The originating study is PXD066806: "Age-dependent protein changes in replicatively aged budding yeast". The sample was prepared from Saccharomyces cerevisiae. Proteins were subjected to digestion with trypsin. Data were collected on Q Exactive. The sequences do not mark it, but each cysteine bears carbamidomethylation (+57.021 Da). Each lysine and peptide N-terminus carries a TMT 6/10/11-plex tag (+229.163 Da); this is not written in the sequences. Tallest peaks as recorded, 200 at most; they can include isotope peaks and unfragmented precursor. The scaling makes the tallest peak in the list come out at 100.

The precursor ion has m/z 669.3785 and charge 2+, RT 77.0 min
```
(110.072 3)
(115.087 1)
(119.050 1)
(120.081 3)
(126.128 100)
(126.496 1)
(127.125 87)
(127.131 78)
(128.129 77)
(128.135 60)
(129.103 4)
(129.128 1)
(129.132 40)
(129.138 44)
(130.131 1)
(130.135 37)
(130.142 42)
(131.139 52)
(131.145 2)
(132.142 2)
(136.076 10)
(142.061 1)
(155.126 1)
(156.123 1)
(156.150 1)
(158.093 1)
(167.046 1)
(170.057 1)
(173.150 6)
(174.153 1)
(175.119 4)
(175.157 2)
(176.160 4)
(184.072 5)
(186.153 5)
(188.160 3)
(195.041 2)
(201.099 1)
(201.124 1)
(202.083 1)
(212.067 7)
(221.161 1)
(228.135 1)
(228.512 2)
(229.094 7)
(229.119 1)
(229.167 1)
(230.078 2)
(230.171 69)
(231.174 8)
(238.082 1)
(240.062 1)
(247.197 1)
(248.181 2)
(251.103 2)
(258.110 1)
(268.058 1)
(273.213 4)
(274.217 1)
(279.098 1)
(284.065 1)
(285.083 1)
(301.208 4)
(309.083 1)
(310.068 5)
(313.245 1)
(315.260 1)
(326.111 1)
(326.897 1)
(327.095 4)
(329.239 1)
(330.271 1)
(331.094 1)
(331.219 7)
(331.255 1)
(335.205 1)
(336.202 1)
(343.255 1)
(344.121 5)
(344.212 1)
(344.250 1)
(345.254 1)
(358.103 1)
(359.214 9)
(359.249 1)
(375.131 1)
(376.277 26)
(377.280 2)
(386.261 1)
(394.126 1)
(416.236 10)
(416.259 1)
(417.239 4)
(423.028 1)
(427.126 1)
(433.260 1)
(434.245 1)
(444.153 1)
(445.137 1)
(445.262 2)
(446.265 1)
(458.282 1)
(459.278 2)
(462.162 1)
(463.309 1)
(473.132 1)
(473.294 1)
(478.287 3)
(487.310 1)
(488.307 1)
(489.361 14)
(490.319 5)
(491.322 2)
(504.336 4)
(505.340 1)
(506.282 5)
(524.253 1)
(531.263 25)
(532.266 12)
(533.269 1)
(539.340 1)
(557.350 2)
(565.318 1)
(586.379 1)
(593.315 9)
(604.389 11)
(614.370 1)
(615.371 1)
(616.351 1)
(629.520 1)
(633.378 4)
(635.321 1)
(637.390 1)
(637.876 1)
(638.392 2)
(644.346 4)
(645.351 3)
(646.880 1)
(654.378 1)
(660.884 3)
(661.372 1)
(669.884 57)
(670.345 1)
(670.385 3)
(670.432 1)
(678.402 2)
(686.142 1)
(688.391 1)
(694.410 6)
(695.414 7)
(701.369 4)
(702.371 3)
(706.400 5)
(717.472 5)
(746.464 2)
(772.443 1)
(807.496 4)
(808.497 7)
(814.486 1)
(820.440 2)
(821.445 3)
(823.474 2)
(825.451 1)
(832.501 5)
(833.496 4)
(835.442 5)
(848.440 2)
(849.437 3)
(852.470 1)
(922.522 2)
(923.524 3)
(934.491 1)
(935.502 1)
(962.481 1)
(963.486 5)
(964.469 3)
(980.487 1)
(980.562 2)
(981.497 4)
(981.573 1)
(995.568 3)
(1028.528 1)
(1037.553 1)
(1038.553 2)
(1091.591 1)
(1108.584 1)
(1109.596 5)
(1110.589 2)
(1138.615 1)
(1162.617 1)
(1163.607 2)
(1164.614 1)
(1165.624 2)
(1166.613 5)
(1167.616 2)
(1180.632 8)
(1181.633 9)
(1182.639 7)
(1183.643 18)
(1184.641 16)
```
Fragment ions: 376.28 is y1 +K; 490.32 is y2 +N; 637.39 is y3 +F; 694.41 is y4 +G; 807.50 is y5 +I; 922.52 is y6 +D; 1037.55 is y7 +N[Deamidated]; 301.21 is b1 +A; 416.24 is b2 +N[Deamidated]; 531.26 is b3 +D; 644.35 is b4 +I; 701.37 is b5 +G; 848.44 is b6 +F; 962.48 is b7 +N; 359.25 is y1-NH3; 473.29 is y2-NH3; 273.21 is a1; 616.35 is a4; 820.44 is a6; 934.49 is a7; 120.08 is imm. F; 230.17 is tag ion; 126.13 is reporter; 127.13 is reporter; 127.13 is reporter; 128.13 is reporter; 128.14 is reporter; 129.13 is reporter; 129.13 is reporter; 129.14 is reporter; 130.13 is reporter; 130.14 is reporter; 130.14 is reporter; 131.14 is reporter; 131.15 is reporter; 132.14 is reporter isotope; 231.17 is tag ion isotope; 274.22 is a1 isotope; 377.28 is y1 isotope; 417.24 is b2 isotope; 491.32 is y2 isotope; 532.27 is b3 isotope; 533.27 is b3 2nd isotope; 645.35 is b4 isotope; 702.37 is b5 isotope
Sequence: AN[Deamidated]DIGFNK
Match confidence: 99%
Modified residues: deamidation on N2 | Formula: C54[13C]8H98N12[15N]2O18 | Explained intensity: 65% | Bonds covered: 7 of 7 | Neutral mass: 1336.742 Da | Order taken from the database: none